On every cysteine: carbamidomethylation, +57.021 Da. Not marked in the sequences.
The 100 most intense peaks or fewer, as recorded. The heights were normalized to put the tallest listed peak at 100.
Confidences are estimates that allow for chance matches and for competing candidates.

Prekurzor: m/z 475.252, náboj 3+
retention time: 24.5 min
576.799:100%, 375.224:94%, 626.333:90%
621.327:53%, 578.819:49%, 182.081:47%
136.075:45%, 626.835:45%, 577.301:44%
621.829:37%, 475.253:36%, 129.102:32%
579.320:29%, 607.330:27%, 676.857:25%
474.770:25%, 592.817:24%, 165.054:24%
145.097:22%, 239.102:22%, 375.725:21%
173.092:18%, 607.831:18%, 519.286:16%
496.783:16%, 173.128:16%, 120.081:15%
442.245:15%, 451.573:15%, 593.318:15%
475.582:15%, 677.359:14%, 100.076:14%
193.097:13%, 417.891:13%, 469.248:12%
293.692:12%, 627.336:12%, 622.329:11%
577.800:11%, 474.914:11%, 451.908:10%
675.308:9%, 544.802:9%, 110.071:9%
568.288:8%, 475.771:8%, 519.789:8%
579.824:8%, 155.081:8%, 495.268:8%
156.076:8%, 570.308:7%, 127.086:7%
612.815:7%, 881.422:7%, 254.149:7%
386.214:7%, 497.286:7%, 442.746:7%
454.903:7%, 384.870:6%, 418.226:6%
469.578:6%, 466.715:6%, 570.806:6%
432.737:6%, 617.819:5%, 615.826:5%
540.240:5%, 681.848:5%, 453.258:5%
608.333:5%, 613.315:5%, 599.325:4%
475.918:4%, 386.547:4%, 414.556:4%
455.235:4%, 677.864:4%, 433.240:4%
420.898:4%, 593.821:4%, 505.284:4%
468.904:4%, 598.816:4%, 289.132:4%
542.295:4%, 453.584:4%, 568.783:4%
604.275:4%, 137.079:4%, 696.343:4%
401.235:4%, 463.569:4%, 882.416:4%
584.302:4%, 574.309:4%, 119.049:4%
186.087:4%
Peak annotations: imm. Y = 136.075, imm. Y isotope = 137.079, a2+ = 145.097, b2-H2O+ = 155.081, b2+ = 173.092, y1+ = 182.081, b3-H2O+ = 254.149, internal CK = 289.132, y6++ = 375.224, y6++ isotope = 375.725, y9+++ = 384.870, y10+++ = 417.891, y10+++ isotope = 418.226, y7++ = 432.737, y7++ isotope = 433.240, y11+++ = 451.573, y11+++ isotope = 451.908, p-H2O+++ = 469.248, p+++ = 475.253, y8++ = 496.783, y8++ isotope = 497.286, y4-NH3+ = 519.286, y9-NH3++ = 568.288, y9++ = 576.799, y9++ isotope = 577.301, y9++ 2nd isotope = 577.800, y10-NH3++ = 617.819, y10++ = 626.333, y10++ isotope = 626.835, y10++ 2nd isotope = 627.336, b6+ = 675.308, y11++ = 676.857, y11++ isotope = 677.359, y11++ 2nd isotope = 677.864
Matches:
1) ATVCKDGRVRVY (prob. 0.99)
Cleavages seen: 7 of 11; From protein: Coronin-7 (CORO7, P57737); Protein positions: 653-664; Order taken from the database: G7-V11

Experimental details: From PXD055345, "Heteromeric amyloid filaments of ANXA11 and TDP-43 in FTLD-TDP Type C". The sample comes from Homo sapiens. Enzyme used for proteolysis: chymotrypsin. MS/MS on Q Exactive Plus, fragmentation by HCD.